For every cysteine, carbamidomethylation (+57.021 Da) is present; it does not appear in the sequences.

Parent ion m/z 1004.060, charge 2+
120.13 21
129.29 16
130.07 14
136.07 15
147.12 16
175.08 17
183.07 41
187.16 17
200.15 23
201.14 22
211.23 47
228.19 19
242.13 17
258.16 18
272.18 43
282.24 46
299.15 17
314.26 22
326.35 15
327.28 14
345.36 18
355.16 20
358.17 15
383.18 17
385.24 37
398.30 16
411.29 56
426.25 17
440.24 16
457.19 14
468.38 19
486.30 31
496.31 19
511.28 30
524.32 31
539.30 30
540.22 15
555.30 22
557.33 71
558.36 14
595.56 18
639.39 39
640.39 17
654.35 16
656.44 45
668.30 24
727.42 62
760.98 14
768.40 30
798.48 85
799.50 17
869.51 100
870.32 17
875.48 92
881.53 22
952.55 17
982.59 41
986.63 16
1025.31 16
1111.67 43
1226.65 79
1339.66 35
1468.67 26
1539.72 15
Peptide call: SGIPLAELDELAAAVATLPR
ID confidence: near certain, 99%
Next best: none
Modified residues: none
Elemental formula: C89H151N23O29
Theoretical neutral mass: 2006.1048 Da
Backbone bonds with an ion: 17 of 19
Neutral mass: 2006.105 Da
Stretches of unproven order: S1-I3
Assignments: 175.08 is y1, 258.16 is b3, 272.18 is y2, 355.16 is b4, 385.24 is y3, 440.24 is a5, 468.38 is b5 or y4-H2O, 486.30 is y4, 511.28 is a6, 539.30 is b6, 557.33 is y5, 558.36 is y5 13C, 639.39 is y6-NH3, 656.44 is y6, 668.30 is b7, 727.42 is y7, 798.48 is y8, 799.50 is y8 13C, 869.51 is y9, 870.32 is y9 13C, 875.48 is y17++, 982.59 is y10, 1111.67 is y11, 1226.65 is y12, 1339.66 is y13, 1468.67 is y14, 1539.72 is y15

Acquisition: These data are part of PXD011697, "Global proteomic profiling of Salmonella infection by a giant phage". Taxonomy: Salmonella phage SPN3US. Recorded for this sample: material: cells; medium: M9CA medium with glucose. The protease used was trypsin. MS used: Orbitrap Fusion Lumos. MS2 resolution: low (0.5 m/z tolerance).